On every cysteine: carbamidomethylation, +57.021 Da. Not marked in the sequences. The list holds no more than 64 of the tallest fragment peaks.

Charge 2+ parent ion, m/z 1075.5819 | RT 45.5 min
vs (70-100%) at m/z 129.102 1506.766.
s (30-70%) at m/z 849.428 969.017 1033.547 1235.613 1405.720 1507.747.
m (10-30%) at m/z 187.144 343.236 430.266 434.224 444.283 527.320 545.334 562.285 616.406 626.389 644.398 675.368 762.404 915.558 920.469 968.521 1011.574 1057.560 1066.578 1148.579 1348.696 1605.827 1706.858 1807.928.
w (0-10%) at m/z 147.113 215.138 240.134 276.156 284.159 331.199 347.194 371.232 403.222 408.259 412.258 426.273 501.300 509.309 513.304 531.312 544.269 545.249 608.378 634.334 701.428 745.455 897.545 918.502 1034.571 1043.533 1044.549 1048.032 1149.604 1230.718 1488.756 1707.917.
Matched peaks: y1 (147.113), y2 (276.156), y3 (347.194), y4 (434.224), y5 (562.285), y6 (675.368), y7 (762.404), y8 (849.428), y9 (920.469), y10 (1033.547), y11 (1148.579), y12 (1235.613), y13 (1348.696), y14 (1405.720), y15 (1506.766), y16 (1605.827), y17 (1706.858), y18 (1807.928), y19 2+ (968.521), b2 (215.138), b3 (343.236), b4 (444.283), b5 (545.334), b6 (644.398), b7 (745.455), b9 (915.558), y1-H2O (129.102), y5-H2O (544.269), y5-NH3 (545.249), y15-H2O (1488.756), b4-H2O (426.273), b5-H2O (527.320), b6-H2O (626.389), b9-H2O (897.545), a2 (187.144), a6 (616.406), prec-H2O 2+ (1066.578), internal KTT (331.199), internal VTGL (371.232), internal TTVT (403.222), internal KTTV (430.266), y19 2+ isotope (969.017)
Interpretation: TLKTTVTGLSDLASSIQSAEK, 0.99
Mods: none
Elemental formula: C91H160N24O35
Error: +0.7 ppm
Bonds covered: 19 of 20
Neutral mass: 2149.149 Da

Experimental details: The technique used to fragment the peptides was HCD. The peptides are synthetic standards.